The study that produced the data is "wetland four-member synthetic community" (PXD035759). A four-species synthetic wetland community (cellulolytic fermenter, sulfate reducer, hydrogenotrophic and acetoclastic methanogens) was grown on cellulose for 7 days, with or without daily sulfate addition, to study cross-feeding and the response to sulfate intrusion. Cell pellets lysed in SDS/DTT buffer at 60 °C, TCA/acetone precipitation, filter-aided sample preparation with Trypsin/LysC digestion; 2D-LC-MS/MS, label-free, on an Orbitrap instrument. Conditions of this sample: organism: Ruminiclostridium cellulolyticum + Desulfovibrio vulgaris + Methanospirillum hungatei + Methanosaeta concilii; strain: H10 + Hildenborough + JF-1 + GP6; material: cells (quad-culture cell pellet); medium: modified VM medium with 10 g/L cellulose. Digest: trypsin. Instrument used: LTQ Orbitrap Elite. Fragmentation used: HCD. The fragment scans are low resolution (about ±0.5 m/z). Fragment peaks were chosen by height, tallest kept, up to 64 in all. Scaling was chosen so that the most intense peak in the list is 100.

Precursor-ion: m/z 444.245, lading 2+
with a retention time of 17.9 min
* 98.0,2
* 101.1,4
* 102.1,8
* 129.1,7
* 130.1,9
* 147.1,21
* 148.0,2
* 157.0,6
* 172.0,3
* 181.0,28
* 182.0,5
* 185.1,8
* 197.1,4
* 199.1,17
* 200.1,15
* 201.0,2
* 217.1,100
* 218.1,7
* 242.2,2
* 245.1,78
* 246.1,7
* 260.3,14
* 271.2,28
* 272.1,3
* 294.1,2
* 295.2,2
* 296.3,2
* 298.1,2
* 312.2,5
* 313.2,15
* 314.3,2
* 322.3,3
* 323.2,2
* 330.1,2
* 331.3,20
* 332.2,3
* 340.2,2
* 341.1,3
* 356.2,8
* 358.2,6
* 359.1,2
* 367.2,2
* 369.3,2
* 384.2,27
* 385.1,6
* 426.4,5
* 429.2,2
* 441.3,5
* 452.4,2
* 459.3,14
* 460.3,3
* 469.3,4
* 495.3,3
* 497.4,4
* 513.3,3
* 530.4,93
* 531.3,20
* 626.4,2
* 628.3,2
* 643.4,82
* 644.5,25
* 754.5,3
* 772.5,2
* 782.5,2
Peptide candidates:
* DEIAQAIK, 99%
Formula: C38H66N10O14
Explained intensity: 68%
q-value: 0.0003
Source protein: Cell division protein FtsZ (ftsZ, B8I3X7)
Position in protein: 87-94
Protein's organism: Ruminiclostridium cellulolyticum
Neutral mass: 886.475 Da
Peak identities:
  217.1 a2
  530.4 y5
  643.4 y6
  245.1 b2
  644.5 y6 isotope
  147.1 y1
  531.3 y5 isotope
  331.3 y3
  313.2 y3-18
  260.3 y2
  459.3 y4
  130.1 y1-17
  358.2 b3
  441.3 y4-18
  754.5 y7-18
  513.3 y5-17
  460.3 y4 isotope
  340.2 b3-18
  330.1 a3
  628.3 b6
  429.2 b4
  772.5 y7
  626.4 y6-17
  242.2 y2-18